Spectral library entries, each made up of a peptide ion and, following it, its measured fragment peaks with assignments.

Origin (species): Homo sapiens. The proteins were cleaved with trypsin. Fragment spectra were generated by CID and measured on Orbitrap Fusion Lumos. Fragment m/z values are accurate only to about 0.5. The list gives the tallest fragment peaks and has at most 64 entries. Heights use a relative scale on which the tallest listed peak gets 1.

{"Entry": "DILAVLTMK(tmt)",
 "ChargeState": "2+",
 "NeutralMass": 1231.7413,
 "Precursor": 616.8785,
 "mass": [342.21, 376.30, 413.29, 427.27, 433.24, 436.42, 483.92, 489.78, 492.80, 493.76, 494.46, 502.80, 505.33, 506.16, 507.39, 512.34, 513.61, 514.45, 522.34, 526.35, 531.37, 535.37, 549.31, 551.09, 558.13, 559.28, 560.34, 566.91, 572.40, 580.19, 584.97, 586.89, 593.65, 599.10, 600.26, 604.84, 605.63, 608.10, 625.45, 675.41, 695.05, 708.41, 715.64, 716.55, 721.47, 726.44, 731.93, 748.81, 752.23, 770.00, 820.58, 821.51, 822.64, 823.69, 839.45, 853.68, 857.47, 865.42, 871.56, 891.63, 944.51, 984.59, 1030.41, 1077.67],
 "I": [0.04, 0.81, 0.18, 0.07, 0.05, 0.07, 0.26, 0.04, 0.10, 0.05, 0.05, 0.05, 0.06, 0.04, 0.49, 0.39, 0.07, 0.14, 0.04, 0.04, 0.21, 0.05, 0.23, 0.05, 0.07, 0.14, 0.08, 0.09, 0.16, 0.06, 0.08, 0.05, 0.09, 0.23, 0.08, 0.08, 0.12, 1.00, 0.11, 0.06, 0.05, 0.08, 0.06, 0.05, 0.41, 0.43, 0.05, 0.04, 0.15, 0.05, 0.10, 0.09, 0.13, 0.06, 0.45, 0.07, 0.26, 0.08, 0.04, 0.05, 0.04, 0.10, 0.05, 0.04],
 "ion": ["b3", "y1", "b4", "", "", "", "", "", "", "", "", "y7^2", "", "", "y2", "b5", "", "", "", "", "", "", "", "", "", "", "", "", "", "", "", "", "", "", "", "", "", "p-18^2", "b6", "", "", "b7-18", "", "", "y4", "b7", "", "", "", "", "y5", "", "", "", "b8-18", "", "b8", "", "", "y6", "", "", "", ""]}
Confidence in the match: near certain, 99%